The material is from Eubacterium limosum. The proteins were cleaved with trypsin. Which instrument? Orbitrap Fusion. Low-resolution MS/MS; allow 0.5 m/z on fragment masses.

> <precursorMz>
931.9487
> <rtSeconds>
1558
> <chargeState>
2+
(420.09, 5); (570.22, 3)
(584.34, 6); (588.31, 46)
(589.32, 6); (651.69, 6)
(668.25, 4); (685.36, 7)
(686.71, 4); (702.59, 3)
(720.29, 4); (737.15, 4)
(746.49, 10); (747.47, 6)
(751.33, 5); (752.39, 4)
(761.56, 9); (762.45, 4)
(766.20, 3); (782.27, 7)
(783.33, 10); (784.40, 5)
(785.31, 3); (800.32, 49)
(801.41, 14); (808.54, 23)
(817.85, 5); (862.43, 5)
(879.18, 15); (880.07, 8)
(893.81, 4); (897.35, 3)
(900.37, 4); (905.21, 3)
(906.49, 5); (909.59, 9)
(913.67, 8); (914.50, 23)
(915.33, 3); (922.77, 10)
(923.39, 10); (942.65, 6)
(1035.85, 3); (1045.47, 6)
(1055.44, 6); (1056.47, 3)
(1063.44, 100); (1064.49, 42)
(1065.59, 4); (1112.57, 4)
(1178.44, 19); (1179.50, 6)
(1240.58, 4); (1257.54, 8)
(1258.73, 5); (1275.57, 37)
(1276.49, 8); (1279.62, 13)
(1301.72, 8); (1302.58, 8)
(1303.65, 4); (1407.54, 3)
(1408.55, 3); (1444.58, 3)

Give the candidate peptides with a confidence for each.
LDINQTDPGTGYPASGTR - 0.99

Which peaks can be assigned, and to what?
1063.44: y11
800.32: b7
588.31: y6
1064.49: y11+i
1275.57: b12
808.54: y8
1178.44: y12
879.18: b8-H2O
801.41: b7+i
1279.62: y13
783.33: b7-NH3
922.77: p-H2O^2
909.59: y9
761.56: y15^2
1276.49: b12+i
1257.54: b12-H2O
880.07: b8-H2O+i
782.27: b7-H2O
685.36: b6
1179.50: y12+i
1055.44: b10
1045.47: y11-H2O
584.34: b5
589.32: y6+i
420.09: y4
1258.73: b12-H2O+i
751.33: y7
784.40: b7-NH3+i
817.85: y16^2
668.25: b6-NH3
1112.57: b11
1407.54: y14
1408.55: y14+i
1056.47: b10+i
897.35: b8
570.22: y6-H2O

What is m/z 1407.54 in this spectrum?
m/z 1407.54 is assigned as y14, that is, the last 14 residues (QTDPGTGYPASGTR), charge 1+.